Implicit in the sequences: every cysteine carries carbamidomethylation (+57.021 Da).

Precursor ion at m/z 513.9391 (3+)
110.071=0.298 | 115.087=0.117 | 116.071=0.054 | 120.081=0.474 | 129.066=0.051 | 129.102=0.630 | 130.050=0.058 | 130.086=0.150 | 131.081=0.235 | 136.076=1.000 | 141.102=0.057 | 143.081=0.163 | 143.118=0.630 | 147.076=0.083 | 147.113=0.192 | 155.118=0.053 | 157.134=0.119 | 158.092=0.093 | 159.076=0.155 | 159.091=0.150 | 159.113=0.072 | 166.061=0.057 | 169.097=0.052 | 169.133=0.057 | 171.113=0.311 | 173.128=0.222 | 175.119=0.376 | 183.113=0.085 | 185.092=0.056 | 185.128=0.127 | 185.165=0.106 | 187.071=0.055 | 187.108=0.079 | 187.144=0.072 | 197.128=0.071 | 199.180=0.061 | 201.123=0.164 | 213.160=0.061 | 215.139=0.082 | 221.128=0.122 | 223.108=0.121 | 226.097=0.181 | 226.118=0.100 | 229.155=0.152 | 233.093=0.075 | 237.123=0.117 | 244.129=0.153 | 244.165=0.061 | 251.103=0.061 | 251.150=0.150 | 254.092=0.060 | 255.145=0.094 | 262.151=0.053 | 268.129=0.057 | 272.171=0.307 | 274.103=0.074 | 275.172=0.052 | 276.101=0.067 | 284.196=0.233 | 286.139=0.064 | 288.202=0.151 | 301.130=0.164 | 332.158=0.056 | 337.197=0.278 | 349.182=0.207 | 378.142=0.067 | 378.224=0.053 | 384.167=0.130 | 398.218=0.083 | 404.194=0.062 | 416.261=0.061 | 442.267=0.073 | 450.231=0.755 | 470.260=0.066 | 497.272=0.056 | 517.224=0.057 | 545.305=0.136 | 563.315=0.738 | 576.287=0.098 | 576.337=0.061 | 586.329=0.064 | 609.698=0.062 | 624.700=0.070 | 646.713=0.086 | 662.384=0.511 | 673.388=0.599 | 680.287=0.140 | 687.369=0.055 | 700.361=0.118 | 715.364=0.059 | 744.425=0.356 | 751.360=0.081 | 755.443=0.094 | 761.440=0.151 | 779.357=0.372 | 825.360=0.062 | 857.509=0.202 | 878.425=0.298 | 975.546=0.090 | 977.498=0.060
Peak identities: Y immonium (136.076); y4 (450.231); y5 (563.315); y6 (662.384); y1 (175.119); b7 (779.357); y7-NH3 (744.425); b8 (878.425); y3 (349.182); b6 (680.287); y5-H2O (545.305); a2 (223.108); y1-NH3 (158.092); y9 (975.546); a7 (751.360); b2-H2O (233.093); SAD internal (274.103); KDVV internal (442.267); b2 (251.103); b9 (977.498); y3-NH3 (332.158); y2 (262.151)
Likeliest peptide: YSADKDVVVLTSSR
Probability correct: 0.99
Monoisotopic mass: 1538.7940 Da | Precursor mass error: +0.9 ppm | Share of listed intensity explained: 35% | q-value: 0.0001 | Source protein: Retinol-binding protein 3 (RBP3, P12661) | Residues: 221-234 | Neutral mass: 1538.795 Da
Looks chimeric with: AVIAPSTLAGK [z=2] - y1 (147.113); b2 (171.113); y3 (275.172); b3 (284.196); y6 (576.337); y7 (673.388); y9 (857.509)

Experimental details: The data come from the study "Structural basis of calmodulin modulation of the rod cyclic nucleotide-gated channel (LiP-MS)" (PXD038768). The sample was prepared from Bos taurus. Protein digestion was performed with trypsin. Setup: Orbitrap Exploris 480, HCD.